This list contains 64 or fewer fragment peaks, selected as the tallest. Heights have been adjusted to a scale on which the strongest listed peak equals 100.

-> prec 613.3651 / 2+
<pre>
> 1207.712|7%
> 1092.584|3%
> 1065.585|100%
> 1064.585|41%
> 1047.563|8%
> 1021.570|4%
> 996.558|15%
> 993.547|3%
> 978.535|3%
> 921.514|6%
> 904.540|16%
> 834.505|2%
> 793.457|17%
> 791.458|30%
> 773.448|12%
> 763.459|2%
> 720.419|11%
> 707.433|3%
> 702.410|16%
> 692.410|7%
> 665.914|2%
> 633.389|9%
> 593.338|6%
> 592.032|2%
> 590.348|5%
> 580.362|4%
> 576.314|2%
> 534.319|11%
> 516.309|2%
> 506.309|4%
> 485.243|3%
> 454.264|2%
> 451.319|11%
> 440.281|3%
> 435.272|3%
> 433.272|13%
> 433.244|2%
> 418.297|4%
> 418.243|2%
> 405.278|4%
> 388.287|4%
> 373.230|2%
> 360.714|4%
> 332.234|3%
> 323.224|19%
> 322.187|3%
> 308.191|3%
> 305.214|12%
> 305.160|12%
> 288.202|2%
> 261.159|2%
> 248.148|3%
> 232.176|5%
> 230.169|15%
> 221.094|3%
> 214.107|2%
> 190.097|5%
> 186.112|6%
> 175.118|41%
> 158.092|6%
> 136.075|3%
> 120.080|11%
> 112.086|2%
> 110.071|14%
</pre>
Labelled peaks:
* 175.118 = y1 +R
* 322.187 = y2 +F
* 435.272 = y3 +L
* 506.309 = y4 +A
* 593.338 = y5 +S
* 692.410 = y6 +V
* 793.457 = y7 +T
* 433.272 = b1 +(tmtpro)-Q
* 534.319 = b2 +T
* 633.389 = b3 +V
* 720.419 = b4 +S
* 791.458 = b5 +A
* 904.540 = b6 +L
* 158.092 = y1-NH3
* 305.160 = y2-NH3
* 418.243 = y3-NH3
* 576.314 = y5-NH3
* 516.309 = b2-H2O
* 702.410 = b4-H2O
* 773.448 = b5-H2O
* 405.278 = a1
* 763.459 = a5
* 261.159 = int(LF)
* 112.086 = imm R-NH3
* 120.080 = imm F
* 305.214 = cleaved tag
Proposed peptides:
1. (tmtpro)-QTVSALFR 99%
Monoisotopic mass: 1224.7151 Da
Error: +0.4 ppm
Bond coverage: 7 of 7
Specificity: one end was not made by the enzyme

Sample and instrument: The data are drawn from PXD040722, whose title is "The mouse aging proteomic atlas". The specimen is from Mus musculus. Experimental condition: strain: C57BL/6J; genotype: wild type; mixed in run: ages 6, 15, 24 and 30 months. Peptides were generated by digestion with trypsin. The mass spectrometer used for acquisition was Orbitrap Fusion Lumos.